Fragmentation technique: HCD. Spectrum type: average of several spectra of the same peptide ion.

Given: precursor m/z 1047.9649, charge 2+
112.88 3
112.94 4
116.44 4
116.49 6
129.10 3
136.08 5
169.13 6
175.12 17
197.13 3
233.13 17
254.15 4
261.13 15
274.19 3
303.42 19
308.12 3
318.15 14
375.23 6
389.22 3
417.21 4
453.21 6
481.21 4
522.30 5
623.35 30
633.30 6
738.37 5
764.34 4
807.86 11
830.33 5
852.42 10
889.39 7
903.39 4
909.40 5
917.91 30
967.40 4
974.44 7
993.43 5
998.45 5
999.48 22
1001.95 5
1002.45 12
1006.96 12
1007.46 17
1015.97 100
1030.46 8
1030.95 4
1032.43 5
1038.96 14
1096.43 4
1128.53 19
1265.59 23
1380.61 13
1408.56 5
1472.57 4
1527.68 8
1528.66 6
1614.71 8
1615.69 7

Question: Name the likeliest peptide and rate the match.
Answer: M(+15.99)IGYSFDHEFNDTFTVR
P(correct): 0.99

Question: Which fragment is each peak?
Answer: y1 (175.12), y2 (274.19), y3 (375.23), y4 (522.30), y5 (623.35), y6 (738.37), y7 (852.42), y8 (999.48), y9 (1128.53), y10 (1265.59), y10^2 (633.30), y11 (1380.61), y12 (1527.68), y12^2 (764.34), y13 (1614.71), y13^2 (807.86), y14^2 (889.39), y15^2 (917.91), y16^2 (974.44), b2 (261.13), b3 (318.15), b4 (481.21), b7 (830.33), b8 (967.40), b9 (1096.43), b12 (1472.57), y15-17^2 (909.40), b2-64 (197.13), b3-64 (254.15), b4-64 (417.21), b8-64 (903.39), b9-64 (1032.43), b12-64 (1408.56), a2 (233.13), a4 (453.21), prec-64^2 (1015.97), prec-18^2 (1038.96), internal-GYS (308.12), imm. Y (136.08), y12 13C (1528.66), y13 13C (1615.69)

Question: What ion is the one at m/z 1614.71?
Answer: The peak at m/z 1614.71 comes from y13, that is, the last 13 residues (SFDHEFNDTFTVR), charge 1+.

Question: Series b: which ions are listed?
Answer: b2, b3, b4, b7, b8, b9 and b12.

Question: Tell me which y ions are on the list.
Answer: y1, y2, y3, y4, y5, y6, y7, y8, y9, y10, y11, y12, y13, y14, y15 and y16.